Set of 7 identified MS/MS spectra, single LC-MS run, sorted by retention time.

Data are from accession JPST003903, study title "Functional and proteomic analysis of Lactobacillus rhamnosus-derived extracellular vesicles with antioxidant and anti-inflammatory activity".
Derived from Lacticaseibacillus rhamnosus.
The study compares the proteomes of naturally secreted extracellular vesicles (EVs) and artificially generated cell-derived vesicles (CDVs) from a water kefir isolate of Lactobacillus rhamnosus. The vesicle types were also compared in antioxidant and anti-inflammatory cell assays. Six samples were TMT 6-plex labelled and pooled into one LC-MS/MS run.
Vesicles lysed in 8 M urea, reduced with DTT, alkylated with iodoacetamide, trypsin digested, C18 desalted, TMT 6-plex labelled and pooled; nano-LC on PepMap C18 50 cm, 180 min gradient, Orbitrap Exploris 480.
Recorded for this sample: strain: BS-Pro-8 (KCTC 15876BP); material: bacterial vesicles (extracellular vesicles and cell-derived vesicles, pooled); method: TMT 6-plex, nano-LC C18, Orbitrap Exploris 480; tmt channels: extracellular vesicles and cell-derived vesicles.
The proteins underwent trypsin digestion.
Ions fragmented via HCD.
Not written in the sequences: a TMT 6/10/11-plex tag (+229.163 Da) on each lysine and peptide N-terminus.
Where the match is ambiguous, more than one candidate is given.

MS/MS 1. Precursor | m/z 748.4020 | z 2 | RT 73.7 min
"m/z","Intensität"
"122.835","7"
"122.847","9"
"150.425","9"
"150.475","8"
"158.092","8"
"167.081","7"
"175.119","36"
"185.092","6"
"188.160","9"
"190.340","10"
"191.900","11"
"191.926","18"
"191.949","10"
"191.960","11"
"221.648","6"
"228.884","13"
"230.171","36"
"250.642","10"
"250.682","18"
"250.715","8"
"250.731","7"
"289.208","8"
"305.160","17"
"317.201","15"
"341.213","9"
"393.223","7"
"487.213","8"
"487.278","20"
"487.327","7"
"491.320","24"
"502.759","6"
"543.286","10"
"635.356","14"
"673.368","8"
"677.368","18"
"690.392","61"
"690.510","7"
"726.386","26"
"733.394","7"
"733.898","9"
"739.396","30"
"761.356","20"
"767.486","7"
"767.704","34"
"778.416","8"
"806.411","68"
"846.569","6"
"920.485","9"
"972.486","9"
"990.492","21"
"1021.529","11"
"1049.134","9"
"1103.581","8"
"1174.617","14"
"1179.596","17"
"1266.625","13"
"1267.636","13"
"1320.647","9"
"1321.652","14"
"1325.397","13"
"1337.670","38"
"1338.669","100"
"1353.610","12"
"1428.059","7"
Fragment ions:
m/z 175.119: y1
m/z 393.223: y3
m/z 690.392: y6
m/z 920.485: y8
m/z 1021.529: y9
m/z 1179.596: y11
m/z 317.201: b1
m/z 677.368: b5
m/z 806.411: b6
m/z 990.492: b8
m/z 1103.581: b9
m/z 1174.617: b10
m/z 158.092: y1-NH3
m/z 305.160: y2-NH3
m/z 673.368: y6-NH3
m/z 502.759: y9-NH3(2+)
m/z 972.486: b8-H2O
m/z 289.208: a1
m/z 778.416: a6
m/z 739.396: prec-H2O(2+)
m/z 230.171: cleaved tag
Sequence: SGTTTEPSIAFR, firm
Elemental formula: C62[13C]4H107N16[15N]O22
Protein's organism: Lacticaseibacillus rhamnosus
Neutral mass: 1494.789 Da

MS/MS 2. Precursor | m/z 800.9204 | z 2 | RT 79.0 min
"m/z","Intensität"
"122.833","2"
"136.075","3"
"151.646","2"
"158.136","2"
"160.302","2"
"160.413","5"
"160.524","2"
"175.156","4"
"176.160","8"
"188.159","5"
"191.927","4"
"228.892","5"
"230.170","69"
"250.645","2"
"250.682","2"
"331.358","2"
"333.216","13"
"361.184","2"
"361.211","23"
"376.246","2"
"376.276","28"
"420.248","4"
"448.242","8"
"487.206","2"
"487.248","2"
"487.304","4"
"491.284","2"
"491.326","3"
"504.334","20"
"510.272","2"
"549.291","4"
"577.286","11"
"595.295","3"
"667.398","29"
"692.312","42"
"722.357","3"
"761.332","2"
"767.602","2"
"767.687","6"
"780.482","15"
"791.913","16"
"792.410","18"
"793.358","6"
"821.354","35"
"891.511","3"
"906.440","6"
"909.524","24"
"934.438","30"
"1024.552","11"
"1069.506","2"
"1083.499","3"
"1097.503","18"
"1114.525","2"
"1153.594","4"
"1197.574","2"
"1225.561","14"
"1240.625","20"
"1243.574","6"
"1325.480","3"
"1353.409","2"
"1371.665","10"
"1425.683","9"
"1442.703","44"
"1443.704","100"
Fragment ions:
m/z 376.276: y1
m/z 504.334: y2
m/z 667.398: y3
m/z 780.482: y4
m/z 909.524: y5
m/z 1024.552: y6
m/z 1153.594: y7
m/z 1240.625: y8
m/z 361.211: b1
m/z 448.242: b2
m/z 577.286: b3
m/z 692.312: b4
m/z 821.354: b5
m/z 934.438: b6
m/z 1097.503: b7
m/z 1225.561: b8
m/z 487.304: y2-NH3
m/z 891.511: y5-H2O
m/z 333.216: a1
m/z 420.248: a2
m/z 549.291: a3
m/z 793.358: a5
m/z 906.440: a6
m/z 1069.506: a7
m/z 791.913: prec-H2O(2+)
m/z 792.410: prec-NH3(2+)
m/z 487.206: internal-EDEI
m/z 136.075: imm(Y)
m/z 230.170: cleaved tag
Sequence: MSEDEIYQK, firm
Elemental formula: C64[13C]8H115N13[15N]2O23S
Protein's organism: Lacticaseibacillus rhamnosus
Neutral mass: 1599.826 Da

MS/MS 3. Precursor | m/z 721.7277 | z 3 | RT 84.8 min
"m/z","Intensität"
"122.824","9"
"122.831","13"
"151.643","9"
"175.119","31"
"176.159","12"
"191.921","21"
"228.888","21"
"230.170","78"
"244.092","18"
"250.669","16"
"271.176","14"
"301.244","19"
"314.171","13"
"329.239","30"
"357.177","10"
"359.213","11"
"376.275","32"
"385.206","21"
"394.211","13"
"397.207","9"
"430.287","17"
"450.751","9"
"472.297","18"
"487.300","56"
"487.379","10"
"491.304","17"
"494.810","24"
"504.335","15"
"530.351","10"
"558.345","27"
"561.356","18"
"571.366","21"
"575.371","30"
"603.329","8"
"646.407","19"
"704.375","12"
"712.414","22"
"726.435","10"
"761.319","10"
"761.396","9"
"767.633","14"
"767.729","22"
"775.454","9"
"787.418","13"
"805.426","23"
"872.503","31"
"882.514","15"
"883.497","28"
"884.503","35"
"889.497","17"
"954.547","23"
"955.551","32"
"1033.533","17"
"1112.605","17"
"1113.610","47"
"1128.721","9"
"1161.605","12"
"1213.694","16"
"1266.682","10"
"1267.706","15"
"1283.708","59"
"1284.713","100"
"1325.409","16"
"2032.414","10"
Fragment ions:
m/z 376.275: y1
m/z 504.335: y2
m/z 575.371: y3
m/z 646.407: y4
m/z 775.454: y5
m/z 889.497: y6
m/z 603.329: b4
m/z 704.375: b5
m/z 805.426: b6
m/z 1033.533: b8
m/z 1161.605: b9
m/z 487.300: y2-NH3
m/z 558.345: y3-NH3
m/z 1113.610: y8-NH3
m/z 787.418: b6-H2O
m/z 357.177: internal-IDQ
m/z 230.170: cleaved tag
Sequence: ATSNTTIDQLNEAAQK, firm
Elemental formula: C85[13C]8H157N23[15N]2O33
Protein's organism: Lacticaseibacillus rhamnosus
Neutral mass: 2162.161 Da

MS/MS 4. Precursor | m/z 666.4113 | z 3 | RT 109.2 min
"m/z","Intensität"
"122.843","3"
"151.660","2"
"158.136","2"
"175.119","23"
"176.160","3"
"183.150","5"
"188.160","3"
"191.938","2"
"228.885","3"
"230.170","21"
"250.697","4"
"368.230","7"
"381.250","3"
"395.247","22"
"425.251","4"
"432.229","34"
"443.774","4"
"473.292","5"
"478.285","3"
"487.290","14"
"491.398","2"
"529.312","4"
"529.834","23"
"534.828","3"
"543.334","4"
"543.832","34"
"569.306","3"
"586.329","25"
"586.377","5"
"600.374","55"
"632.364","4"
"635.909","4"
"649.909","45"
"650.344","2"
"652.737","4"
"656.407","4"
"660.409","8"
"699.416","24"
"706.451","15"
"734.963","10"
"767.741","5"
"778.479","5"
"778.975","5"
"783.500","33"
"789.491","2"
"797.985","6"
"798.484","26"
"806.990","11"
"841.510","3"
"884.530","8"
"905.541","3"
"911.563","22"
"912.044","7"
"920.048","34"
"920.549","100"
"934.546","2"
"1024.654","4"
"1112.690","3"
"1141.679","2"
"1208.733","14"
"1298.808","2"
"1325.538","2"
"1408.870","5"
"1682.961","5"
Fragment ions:
m/z 175.119: y1
m/z 529.312: y5
m/z 586.329: y6
m/z 699.416: y7
m/z 798.484: y8
m/z 911.563: y9
m/z 1024.654: y10
m/z 1208.733: y12
m/z 783.500: y13(2+)
m/z 432.229: b2
m/z 789.491: b3
m/z 395.247: b3(2+)
m/z 443.774: b4(2+)
m/z 487.290: b5(2+)
m/z 543.832: b6(2+)
m/z 600.374: b7(2+)
m/z 1298.808: b8
m/z 649.909: b8(2+)
m/z 706.451: b9(2+)
m/z 734.963: b10(2+)
m/z 778.479: b11(2+)
m/z 806.990: b12(2+)
m/z 368.230: y3-NH3
m/z 425.251: y4-NH3
m/z 569.306: y6-NH3
m/z 478.285: b5-H2O(2+)
m/z 534.828: b6-H2O(2+)
m/z 797.985: b12-H2O(2+)
m/z 660.409: prec-H2O(3+)
m/z 473.292: internal-DK
m/z 230.170: cleaved tag
m/z 778.975: b11(2+) isotope
Sequence: SDKPSILVIGSGPIR, firm
Elemental formula: C84[13C]8H159N21[15N]2O25
Protein's organism: Lacticaseibacillus rhamnosus
Neutral mass: 1996.212 Da

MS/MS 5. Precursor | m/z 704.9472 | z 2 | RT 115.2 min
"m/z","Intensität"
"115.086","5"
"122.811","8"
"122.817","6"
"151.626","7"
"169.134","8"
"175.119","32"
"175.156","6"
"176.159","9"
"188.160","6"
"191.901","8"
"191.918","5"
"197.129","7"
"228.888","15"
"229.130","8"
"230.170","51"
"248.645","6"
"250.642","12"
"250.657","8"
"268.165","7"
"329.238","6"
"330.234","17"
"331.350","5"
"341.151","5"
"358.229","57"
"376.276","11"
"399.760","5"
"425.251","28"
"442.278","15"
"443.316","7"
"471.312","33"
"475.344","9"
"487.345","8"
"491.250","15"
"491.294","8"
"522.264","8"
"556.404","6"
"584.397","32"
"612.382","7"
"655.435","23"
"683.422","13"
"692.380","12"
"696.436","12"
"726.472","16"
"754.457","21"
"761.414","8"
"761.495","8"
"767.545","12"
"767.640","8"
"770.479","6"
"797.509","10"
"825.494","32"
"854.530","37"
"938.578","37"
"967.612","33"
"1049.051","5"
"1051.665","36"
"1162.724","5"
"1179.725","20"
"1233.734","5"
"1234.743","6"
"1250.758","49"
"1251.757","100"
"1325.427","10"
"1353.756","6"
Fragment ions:
m/z 175.119: y1
m/z 442.278: y4
m/z 612.382: y6
m/z 683.422: y7
m/z 754.457: y8
m/z 825.494: y9
m/z 938.578: y10
m/z 1051.665: y11
m/z 358.229: b1
m/z 471.312: b2
m/z 584.397: b3
m/z 655.435: b4
m/z 726.472: b5
m/z 797.509: b6
m/z 854.530: b7
m/z 967.612: b8
m/z 229.130: y2-NH3
m/z 425.251: y4-NH3
m/z 330.234: a1
m/z 443.316: a2
m/z 556.404: a3
m/z 696.436: prec-NH3(2+)
m/z 169.134: internal-PV-CO
m/z 197.129: internal-PV
m/z 268.165: internal-GIP
m/z 230.170: cleaved tag
Sequence: QLLAAAGIPVAR, firm
Elemental formula: C61[13C]4H114N17[15N]O16
Neutral mass: 1407.880 Da

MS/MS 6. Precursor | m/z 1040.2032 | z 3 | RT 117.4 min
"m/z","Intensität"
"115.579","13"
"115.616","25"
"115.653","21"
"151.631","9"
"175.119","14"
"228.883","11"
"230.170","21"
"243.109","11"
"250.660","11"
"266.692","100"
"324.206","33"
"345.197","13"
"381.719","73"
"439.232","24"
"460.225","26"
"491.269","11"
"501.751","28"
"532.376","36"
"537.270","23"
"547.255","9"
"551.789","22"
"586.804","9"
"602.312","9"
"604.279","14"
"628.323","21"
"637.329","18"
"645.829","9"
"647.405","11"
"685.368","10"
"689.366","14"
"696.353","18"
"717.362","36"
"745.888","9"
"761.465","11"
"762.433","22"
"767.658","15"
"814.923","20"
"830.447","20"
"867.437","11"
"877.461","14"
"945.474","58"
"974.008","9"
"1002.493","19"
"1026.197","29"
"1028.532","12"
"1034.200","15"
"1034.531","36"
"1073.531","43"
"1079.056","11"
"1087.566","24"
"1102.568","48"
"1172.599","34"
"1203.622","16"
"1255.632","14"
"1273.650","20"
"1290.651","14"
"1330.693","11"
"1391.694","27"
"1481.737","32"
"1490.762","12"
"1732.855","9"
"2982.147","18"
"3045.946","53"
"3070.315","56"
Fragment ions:
m/z 175.119: y1
m/z 532.376: y2
m/z 266.692: y2(2+)
m/z 647.405: y3
m/z 324.206: y3(2+)
m/z 762.433: y4
m/z 381.719: y4(2+)
m/z 345.197: b1
m/z 460.225: b2
m/z 547.255: b3
m/z 604.279: b4
m/z 717.362: b5
m/z 830.447: b6
m/z 945.474: b7
m/z 1002.493: b8
m/z 1073.531: b9
m/z 1172.599: b10
m/z 1273.650: b11
m/z 1255.632: b11-H2O
m/z 689.366: a5
m/z 1034.200: prec-NH3(3+)
m/z 243.109: internal-NQ
m/z 230.170: cleaved tag
m/z 1034.531: prec-NH3(3+) isotope
Sequence: DDSGILDGAVTLNQVTSTPQNDDKR as its M+1 isotope, good
Elemental formula: C124[13C]8H219N35[15N]2O49
Neutral mass: 3117.588 Da (M+1 peak)

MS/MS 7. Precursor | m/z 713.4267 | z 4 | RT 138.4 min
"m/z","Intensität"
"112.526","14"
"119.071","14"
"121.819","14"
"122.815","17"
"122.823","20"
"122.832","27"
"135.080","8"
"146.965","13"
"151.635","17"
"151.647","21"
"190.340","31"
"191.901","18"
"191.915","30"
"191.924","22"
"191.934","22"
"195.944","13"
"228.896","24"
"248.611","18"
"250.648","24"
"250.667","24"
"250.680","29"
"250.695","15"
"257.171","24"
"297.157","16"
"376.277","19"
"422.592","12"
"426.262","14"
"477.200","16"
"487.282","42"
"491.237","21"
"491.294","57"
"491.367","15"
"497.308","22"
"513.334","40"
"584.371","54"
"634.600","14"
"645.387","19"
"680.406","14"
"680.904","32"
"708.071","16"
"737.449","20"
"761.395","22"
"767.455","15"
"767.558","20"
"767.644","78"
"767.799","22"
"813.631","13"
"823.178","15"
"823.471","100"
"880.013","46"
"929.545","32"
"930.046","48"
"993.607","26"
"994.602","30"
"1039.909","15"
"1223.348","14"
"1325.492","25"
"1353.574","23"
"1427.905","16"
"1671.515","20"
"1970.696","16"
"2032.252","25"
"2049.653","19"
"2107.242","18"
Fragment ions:
m/z 376.277: y1
m/z 513.334: y2
m/z 257.171: y2(2+)
m/z 584.371: y3
m/z 993.607: y8
m/z 497.308: y8(2+)
m/z 645.387: b7(2+)
m/z 680.904: b8(2+)
m/z 737.449: b9(2+)
m/z 823.471: b11(2+)
m/z 880.013: b12(2+)
m/z 929.545: b13(2+)
m/z 680.406: y12-H2O(2+)
m/z 297.157: internal-PGAA
m/z 930.046: b13(2+) isotope
m/z 994.602: y8 isotope
Sequence: TNKPNIYAIGDIVPGAALAHK, good
Elemental formula: C122[13C]12H219N30[15N]3O34
Protein's organism: Lacticaseibacillus rhamnosus
Neutral mass: 2849.678 Da